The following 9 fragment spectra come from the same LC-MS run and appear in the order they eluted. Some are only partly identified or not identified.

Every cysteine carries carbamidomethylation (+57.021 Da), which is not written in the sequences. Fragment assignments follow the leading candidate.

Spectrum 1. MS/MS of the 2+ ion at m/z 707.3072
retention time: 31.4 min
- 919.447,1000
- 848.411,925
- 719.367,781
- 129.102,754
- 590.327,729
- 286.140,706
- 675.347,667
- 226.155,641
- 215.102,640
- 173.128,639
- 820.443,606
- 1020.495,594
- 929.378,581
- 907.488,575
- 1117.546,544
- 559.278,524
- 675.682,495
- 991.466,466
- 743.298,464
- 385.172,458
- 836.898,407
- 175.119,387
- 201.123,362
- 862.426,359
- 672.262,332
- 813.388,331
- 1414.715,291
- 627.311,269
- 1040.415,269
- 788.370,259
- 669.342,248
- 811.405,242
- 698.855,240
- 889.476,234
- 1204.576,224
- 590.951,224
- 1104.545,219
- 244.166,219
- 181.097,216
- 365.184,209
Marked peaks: y2 +PK 244.17; y6 672.26; y7 +A 743.30; y8 +W 929.38; b2 +VD 215.10; b3 +A 286.14; y1-H2O 129.10; y2-H2O 226.16; y9-NH3 1040.42
Candidate: VDAAQWASSSS(+79.97)PK
Match confidence: more likely than not
Other contenders: VDAAQWASSS(+79.97)SPK - less likely; VDAAQWASS(+79.97)SSPK - less likely; VDAAQWAS(+79.97)SSSPK - less likely
The doubt is over which residue is modified.

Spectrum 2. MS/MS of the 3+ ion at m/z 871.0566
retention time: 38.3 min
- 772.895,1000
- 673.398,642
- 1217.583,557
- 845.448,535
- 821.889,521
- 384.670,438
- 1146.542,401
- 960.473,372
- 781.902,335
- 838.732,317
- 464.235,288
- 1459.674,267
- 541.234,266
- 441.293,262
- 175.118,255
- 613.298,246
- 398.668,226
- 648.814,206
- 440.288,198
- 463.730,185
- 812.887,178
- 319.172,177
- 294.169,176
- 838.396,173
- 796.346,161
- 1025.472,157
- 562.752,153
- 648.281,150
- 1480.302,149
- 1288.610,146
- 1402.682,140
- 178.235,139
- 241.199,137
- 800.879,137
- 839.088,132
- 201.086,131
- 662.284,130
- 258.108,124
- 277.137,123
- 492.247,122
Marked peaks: y1 +R 175.12; y7 673.40; y9 +GD 845.45; y10 +D 960.47; y12 +GE 1146.54; y13 +A 1217.58; y14 +A 1288.61; y16 +GG 1402.68; y17 +G 1459.67; y23²⁺ 1025.47; b2 +HR 294.17; b6²⁺ 398.67; b9²⁺ +LDG 541.23; b13²⁺ 662.28; b2-NH3 277.14; b4-H3PO4 464.24; b8-H3PO4²⁺ 463.73; b9-H3PO4²⁺ 492.25; b13-H3PO4²⁺ 613.30; b14-H3PO4²⁺ 648.81; precursor-H3PO4³⁺ 838.40; internal AGE 258.11; precursor-H3PO4³⁺ iso1 838.73
Candidate: HRST(+79.97)PHLDGAGGGAAGEDGDLGLGSAR
Match confidence: about even
Other contenders: HRS(+79.97)TPHLDGAGGGAAGEDGDLGLGSAR - less likely
The doubt is over which residue is modified.

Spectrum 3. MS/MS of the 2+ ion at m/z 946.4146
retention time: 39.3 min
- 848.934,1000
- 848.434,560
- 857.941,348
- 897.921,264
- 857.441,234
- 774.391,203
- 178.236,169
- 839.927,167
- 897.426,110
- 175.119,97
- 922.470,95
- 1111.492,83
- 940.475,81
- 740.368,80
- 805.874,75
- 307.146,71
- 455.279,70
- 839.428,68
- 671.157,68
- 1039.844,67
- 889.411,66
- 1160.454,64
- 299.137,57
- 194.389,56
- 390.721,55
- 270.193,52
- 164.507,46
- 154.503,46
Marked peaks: y1 +R 175.12; y6 774.39; b2 +LR 270.19; b4 +GQ 455.28; b7-H3PO4 740.37; precursor-H3PO4²⁺ 897.43
Candidate: LRGQS(+79.97)TDS(+79.97)LPQTICR
Match confidence: about even
Other contenders: LRGQST(+79.97)DS(+79.97)LPQTICR - less likely
The doubt is over which residue is modified.

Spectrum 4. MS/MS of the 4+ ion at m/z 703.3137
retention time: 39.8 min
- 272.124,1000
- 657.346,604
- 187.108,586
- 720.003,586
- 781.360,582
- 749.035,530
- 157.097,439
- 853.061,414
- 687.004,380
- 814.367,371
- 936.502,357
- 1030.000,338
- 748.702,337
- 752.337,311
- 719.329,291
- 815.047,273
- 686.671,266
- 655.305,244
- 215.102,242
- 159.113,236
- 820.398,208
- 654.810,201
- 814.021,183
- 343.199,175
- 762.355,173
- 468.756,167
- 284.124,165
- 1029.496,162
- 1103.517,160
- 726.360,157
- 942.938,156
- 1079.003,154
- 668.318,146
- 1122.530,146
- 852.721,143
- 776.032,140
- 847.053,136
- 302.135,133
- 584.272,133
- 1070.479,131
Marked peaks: y5 657.35; y20³⁺ 814.02; b2 +GV 157.10; b3 +D 272.12; y8-H3PO4 936.50; y8-H3PO4²⁺ 468.76; internal DVS-H2O 284.12; internal DVS 302.14; internal VSVG 343.20
Candidate: GVDVSVGSQHEDRKDS(+79.97)PIS(+79.97)PHFTR
Match confidence: more likely than not
Other contenders: GVDVS(+79.97)VGSQHEDRKDSPIS(+79.97)PHFTR - less likely; GVDVSVGS(+79.97)QHEDRKDSPIS(+79.97)PHFTR - less likely
The doubt is over which residue is modified.

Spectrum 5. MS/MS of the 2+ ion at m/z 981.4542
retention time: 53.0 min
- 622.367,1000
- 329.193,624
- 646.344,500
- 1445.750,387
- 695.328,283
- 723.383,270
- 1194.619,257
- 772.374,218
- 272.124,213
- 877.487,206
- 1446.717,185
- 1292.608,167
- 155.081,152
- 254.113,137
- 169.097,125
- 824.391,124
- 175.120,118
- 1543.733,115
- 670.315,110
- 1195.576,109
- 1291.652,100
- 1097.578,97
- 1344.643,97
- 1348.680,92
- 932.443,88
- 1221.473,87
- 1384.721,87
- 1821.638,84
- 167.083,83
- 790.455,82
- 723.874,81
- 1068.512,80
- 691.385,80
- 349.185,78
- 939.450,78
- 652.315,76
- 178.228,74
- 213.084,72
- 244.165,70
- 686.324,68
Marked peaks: y1 +R 175.12; y3 +PG 329.19; y6 +PPV 622.37; y12 1292.61; y13²⁺ +P 695.33; y15 +PG 1543.73; y15²⁺ 772.37; b7 670.32; b9 +PG 824.39; y7-H3PO4 691.39; y8-H3PO4 790.46; y9-H3PO4 877.49; y11-H3PO4 1097.58; y12-H3PO4 1194.62; y13-H3PO4²⁺ 646.34; y13-H2O²⁺ 686.32; y14-H3PO4 1348.68; y15-H3PO4 1445.75; y15-H3PO4²⁺ 723.38; b3-H2O 272.12; internal PG 155.08
Candidate: STTEPGPPGYSVS(+79.97)PPVPGR
Match confidence: almost certain

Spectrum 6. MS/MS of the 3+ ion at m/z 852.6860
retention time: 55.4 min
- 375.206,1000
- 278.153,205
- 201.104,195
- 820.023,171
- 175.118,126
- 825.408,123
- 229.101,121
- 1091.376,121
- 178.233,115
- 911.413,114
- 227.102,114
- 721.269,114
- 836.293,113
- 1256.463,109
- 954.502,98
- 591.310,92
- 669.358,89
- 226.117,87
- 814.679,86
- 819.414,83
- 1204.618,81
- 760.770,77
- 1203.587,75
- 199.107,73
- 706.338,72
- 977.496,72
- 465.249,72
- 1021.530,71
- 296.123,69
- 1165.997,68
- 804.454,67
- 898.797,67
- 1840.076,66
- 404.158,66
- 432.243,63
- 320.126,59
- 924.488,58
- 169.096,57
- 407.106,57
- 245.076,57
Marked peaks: y2 +MK 278.15; y3 +P 375.21; y7 825.41; b3 +KCD 404.16; b6 +MAD 721.27; b7 +D 836.29; b10-H3PO4 1091.38; b14-H3PO4²⁺ 760.77; precursor-H3PO4³⁺ 820.02; internal PM-CO 201.10; internal PM 229.10; internal DE 245.08; internal CDM 407.11
Candidate: KCDMADDAS(+79.97)DGKDELSYSIPMK
Match confidence: highly likely

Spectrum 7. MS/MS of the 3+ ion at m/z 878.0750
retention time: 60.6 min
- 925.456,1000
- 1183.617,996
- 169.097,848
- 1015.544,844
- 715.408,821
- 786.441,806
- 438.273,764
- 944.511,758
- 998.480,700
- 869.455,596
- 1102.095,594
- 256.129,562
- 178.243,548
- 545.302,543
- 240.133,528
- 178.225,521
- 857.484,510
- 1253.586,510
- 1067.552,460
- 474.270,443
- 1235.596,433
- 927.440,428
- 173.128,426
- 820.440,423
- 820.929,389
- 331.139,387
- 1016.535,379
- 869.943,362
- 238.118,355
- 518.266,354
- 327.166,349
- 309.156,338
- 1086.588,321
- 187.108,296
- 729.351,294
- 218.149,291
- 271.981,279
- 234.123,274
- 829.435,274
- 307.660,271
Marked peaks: y2 +AK 218.15; y5 +GQA 474.27; y6 +A 545.30; y8 +GL 715.41; y9 +A 786.44; y10 +A 857.48; y11 +S 944.51; y12 +A 1015.54; y13 +A 1086.59; b3-H3PO4 331.14; a2 234.12; internal PAS-H2O 238.12; internal APA 240.13; internal PAS 256.13; internal APAS 327.17
Candidate: NFS(+79.97)VGRQSS(+79.97)APASPAASAAGLAGQAAK
Match confidence: less likely
Other contenders: NFSVGRQSS(+79.97)APAS(+79.97)PAASAAGLAGQAAK - less likely; NFS(+79.97)VGRQSSAPAS(+79.97)PAASAAGLAGQAAK - less likely; NFSVGRQS(+79.97)S(+79.97)APASPAASAAGLAGQAAK - less likely
The doubt is over which residue is modified.

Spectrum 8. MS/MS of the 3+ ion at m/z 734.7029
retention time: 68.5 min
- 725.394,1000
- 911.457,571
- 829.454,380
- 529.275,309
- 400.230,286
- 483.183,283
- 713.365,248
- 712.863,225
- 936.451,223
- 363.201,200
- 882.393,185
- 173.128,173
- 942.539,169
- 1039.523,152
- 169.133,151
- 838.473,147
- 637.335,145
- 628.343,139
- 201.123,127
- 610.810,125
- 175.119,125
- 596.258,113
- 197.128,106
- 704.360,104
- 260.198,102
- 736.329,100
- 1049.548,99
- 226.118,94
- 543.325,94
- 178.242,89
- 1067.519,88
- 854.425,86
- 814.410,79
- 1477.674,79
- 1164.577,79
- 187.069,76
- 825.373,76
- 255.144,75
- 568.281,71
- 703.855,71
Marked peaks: y1 +R 175.12; y4 +GAP 400.23; y5 +E 529.28; y6 +V 628.34; y7 +P 725.39; y7²⁺ 363.20; y8 +E 854.43; y9 +G 911.46; y11 +GA 1039.52; b2 +SL 201.12; b8 936.45; b9 +L 1049.55; b11²⁺ +NG 610.81; y2-NH3 255.14; y12-H2O²⁺ 568.28; b8-H3PO4 838.47; a2 173.13; internal PV-CO 169.13; internal GE 187.07; internal PV 197.13; internal GAP 226.12
Candidate: SLLGRS(+79.97)LELNGAGEPVEGAPR
Match confidence: highly likely

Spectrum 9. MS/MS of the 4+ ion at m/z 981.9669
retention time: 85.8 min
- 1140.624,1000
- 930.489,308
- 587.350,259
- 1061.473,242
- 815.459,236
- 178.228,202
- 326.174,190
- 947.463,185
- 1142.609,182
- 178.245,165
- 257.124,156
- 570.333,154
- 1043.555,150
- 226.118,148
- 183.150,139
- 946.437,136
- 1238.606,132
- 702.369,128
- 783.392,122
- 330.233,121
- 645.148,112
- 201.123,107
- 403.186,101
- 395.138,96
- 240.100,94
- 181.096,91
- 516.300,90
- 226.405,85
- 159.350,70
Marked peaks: y5 587.35; y6 +D 702.37; y7 +I 815.46; y8 +D 930.49; y9 +L 1043.56; y10 +P 1140.62; b5 570.33; b8 +CTD 946.44; b9 +D 1061.47; internal SL 201.12
Candidate: RVNSLCTDDDS(+79.97)PHKQFSTSSIDLTPLDIDTLPTR
Match confidence: about even
Other contenders: RVNSLCTDDDSPHKQFSTSSIDLT(+79.97)PLDIDTLPTR - less likely; RVNSLCTDDDSPHKQFS(+79.97)TSSIDLTPLDIDTLPTR - less likely; RVNSLCTDDDSPHKQFSTS(+79.97)SIDLTPLDIDTLPTR - less likely
The doubt is over which residue is modified.

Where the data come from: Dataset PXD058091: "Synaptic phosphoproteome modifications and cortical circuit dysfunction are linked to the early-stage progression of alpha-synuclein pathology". The specimen is from Mus musculus. Experimental condition: strain: C57; material: sensorimotor cortex homogenate; treatment: alpha-synuclein preformed fibrils; time: 3 months post-injection; extract: phosphopeptide enrichment (PolyMAC). Digestion enzyme: trypsin. Note that the data were acquired on Orbitrap Fusion Lumos with HCD fragmentation.